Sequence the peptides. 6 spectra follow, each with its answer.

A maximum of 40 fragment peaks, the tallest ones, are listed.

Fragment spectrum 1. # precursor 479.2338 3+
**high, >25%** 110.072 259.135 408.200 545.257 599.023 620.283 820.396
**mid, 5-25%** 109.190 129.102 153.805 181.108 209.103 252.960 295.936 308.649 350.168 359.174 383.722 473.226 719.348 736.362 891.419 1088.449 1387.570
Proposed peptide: HAAQHATVGMEQR
Assignment confidence: confident
Identified fragments: H immonium at 110.072, a2 at 181.108, b2 at 209.103, b6^2 at 308.649, b7-18^2 at 350.168, b7^2 at 359.174, b4 at 408.200, precursor-18^3 at 473.226, b5 at 545.257, y5 at 620.283, y6 at 719.348, y7 at 820.396

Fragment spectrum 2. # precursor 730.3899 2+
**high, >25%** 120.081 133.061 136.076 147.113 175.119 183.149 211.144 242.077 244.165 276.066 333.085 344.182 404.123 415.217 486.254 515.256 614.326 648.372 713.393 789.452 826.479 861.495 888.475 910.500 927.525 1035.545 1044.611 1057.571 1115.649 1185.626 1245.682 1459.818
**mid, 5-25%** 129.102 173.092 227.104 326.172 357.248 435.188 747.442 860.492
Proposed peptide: VDPLFTELQNGVK
Assignment confidence: fairly confident
Identified fragments: F immonium at 120.081, y1-18 at 129.102, y1 at 147.113, y8 at 888.475, y9 at 1035.545, y11 at 1245.682

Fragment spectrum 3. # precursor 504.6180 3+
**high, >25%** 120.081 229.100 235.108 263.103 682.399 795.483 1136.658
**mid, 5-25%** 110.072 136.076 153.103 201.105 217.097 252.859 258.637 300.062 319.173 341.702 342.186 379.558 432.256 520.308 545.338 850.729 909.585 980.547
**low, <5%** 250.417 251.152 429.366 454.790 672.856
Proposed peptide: FDLPMILHILSGR
Assignment confidence: confident
Identified fragments: H immonium at 110.072, F immonium at 120.081, internal PM-28 at 201.105, internal PM at 229.100, a2 at 235.108, internal LH at 251.152, b2 at 263.103, y3 at 319.173, y6^2 at 341.702, internal LPM at 342.186, y10^3 at 379.558, y4 at 432.256, y8^2 at 454.790, y9^2 at 520.308, y5 at 545.338, y6 at 682.399, y7 at 795.483, y10 at 1136.658

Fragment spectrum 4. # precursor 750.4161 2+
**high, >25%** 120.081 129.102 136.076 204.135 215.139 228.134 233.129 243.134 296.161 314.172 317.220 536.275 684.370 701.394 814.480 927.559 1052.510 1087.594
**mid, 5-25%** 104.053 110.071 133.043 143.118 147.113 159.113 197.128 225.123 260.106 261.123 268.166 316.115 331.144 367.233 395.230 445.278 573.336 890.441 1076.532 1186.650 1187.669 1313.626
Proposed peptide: ELAVC[Carbamidomethyl]LLQQQLGK
Assignment confidence: confident
Identified fragments: y1-18 at 129.102, C(cam) immonium at 133.043, y1 at 147.113, y2 at 204.135, a2 at 215.139, b2-18 at 225.123, b2 at 243.134, internal VC[Carbamidomethyl] at 260.106, b3-18 at 296.161, b3 at 314.172, y3 at 317.220, internal AVC[Carbamidomethyl] at 331.144, b4-18 at 395.230, y4 at 445.278, y5 at 573.336, y6-17 at 684.370, y6 at 701.394, y7 at 814.480, y8 at 927.559, y9 at 1087.594

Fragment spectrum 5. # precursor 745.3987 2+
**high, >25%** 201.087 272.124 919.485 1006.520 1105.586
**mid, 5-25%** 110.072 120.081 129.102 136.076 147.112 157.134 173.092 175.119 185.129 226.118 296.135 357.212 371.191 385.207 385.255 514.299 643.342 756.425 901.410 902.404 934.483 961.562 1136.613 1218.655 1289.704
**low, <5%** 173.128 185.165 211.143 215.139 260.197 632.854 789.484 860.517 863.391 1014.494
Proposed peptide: AEALVSYLEEPLR
Assignment confidence: confident
Identified fragments: Y immonium at 136.076, internal AL-28 at 157.134, a2 at 173.092, y1 at 175.119, internal AL at 185.129, b2 at 201.087, internal PL at 211.143, b3 at 272.124, a4 at 357.212, b4 at 385.207, y3 at 385.255, y4 at 514.299, y5 at 643.342, y6 at 756.425, y7 at 919.485, y8 at 1006.520, y9 at 1105.586, y11 at 1289.704

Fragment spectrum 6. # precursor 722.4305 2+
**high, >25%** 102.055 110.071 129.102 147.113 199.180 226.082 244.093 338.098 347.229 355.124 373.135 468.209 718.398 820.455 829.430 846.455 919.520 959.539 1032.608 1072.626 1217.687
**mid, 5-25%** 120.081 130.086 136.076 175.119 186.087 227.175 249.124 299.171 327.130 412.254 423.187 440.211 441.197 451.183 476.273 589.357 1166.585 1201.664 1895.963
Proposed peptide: LIGQIVSSVTASLR
Assignment confidence: fairly confident
Identified fragments: y1 at 175.119, a2 at 199.180, b2 at 227.175, internal IGQ at 299.171, b4 at 412.254, y8 at 820.455, y9 at 919.520, y10 at 1032.608, y12 at 1217.687

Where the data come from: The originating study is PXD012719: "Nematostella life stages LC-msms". Material from Nematostella vectensis was analysed. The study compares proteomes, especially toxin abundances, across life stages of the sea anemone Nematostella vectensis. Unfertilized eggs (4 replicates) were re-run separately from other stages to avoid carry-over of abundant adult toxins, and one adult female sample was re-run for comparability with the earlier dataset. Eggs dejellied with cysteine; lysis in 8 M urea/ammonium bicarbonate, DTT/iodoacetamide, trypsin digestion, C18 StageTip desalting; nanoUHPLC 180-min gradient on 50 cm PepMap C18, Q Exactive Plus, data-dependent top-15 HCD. Digest: trypsin. The peak lists were processed by MaxQuant, which moves fragments of known charge to their 1+ m/z.